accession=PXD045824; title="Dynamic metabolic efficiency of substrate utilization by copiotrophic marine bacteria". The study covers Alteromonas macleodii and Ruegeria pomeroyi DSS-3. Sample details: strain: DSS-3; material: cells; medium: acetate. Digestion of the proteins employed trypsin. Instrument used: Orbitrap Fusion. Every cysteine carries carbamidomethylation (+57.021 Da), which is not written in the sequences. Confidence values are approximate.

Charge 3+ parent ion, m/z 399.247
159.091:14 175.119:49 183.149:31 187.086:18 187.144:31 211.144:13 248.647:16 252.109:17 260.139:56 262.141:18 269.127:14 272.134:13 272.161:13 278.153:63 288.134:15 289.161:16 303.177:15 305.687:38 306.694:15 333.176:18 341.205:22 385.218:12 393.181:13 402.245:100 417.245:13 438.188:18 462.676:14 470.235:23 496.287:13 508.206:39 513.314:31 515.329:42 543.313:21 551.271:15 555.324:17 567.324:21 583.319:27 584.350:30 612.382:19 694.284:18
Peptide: KRLDAPILNR
Probability correct: 0.99
Modifications: none; Chemical formula: C52H94N18O14; Intensity explained: 45%; Backbone bonds with an ion: 6 of 9; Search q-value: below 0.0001; Stretches of unproven order: K1-D4
Annotated peaks: 175.12: y1+, 183.15: int(PI-CO), 211.14: int(PI), 248.65: b4-NH3++, 272.13: y2-NH3+, 289.16: y2+, 306.69: y5++, 341.21: b6++, 385.22: y3-NH3+, 402.25: y3+, 496.29: b4-NH3+, 513.31: b4+, 515.33: y4+, 567.32: b5-NH3+, 584.35: b5+, 612.38: y5+